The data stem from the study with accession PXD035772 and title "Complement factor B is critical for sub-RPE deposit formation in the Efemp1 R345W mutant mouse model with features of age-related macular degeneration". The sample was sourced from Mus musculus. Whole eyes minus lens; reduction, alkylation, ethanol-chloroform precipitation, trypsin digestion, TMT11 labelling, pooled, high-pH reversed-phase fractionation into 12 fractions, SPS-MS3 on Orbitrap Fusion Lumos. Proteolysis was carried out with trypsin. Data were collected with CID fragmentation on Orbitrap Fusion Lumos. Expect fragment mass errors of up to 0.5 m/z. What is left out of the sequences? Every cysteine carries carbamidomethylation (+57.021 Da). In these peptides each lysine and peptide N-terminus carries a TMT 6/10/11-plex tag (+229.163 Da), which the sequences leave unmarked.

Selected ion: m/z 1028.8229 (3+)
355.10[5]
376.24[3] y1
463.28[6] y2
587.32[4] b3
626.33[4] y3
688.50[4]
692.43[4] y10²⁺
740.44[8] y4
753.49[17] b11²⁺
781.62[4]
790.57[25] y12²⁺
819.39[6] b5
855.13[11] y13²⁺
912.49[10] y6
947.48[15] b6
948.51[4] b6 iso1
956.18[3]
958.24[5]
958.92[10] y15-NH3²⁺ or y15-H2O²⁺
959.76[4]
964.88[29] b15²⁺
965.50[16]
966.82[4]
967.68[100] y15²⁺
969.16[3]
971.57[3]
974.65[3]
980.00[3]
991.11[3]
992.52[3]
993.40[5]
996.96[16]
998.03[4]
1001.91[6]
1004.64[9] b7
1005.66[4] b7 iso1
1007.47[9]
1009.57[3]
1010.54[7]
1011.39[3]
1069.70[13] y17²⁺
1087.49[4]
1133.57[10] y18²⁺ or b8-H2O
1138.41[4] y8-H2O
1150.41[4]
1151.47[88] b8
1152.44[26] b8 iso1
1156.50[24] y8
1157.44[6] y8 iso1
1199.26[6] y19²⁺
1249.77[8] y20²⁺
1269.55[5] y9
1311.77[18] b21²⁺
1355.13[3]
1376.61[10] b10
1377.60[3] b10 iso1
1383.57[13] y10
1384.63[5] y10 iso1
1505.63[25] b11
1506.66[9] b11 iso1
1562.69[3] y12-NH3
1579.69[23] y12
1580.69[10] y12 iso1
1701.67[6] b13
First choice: EEVTMQGM(+15.99)PQEPVNIEDGDNYSK
Chance of being right: 98%
Precursor mass error: -0.0 ppm
Backbone bonds with an ion: 16 of 22
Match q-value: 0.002
Protein: Ankyrin-2 (Ank2, Q8C8R3)
Neutral mass: 3083.447 Da
Order not fixed by the main ion series: E1-V3, P9-Q10, P12-V13, E16-D17, G18-D19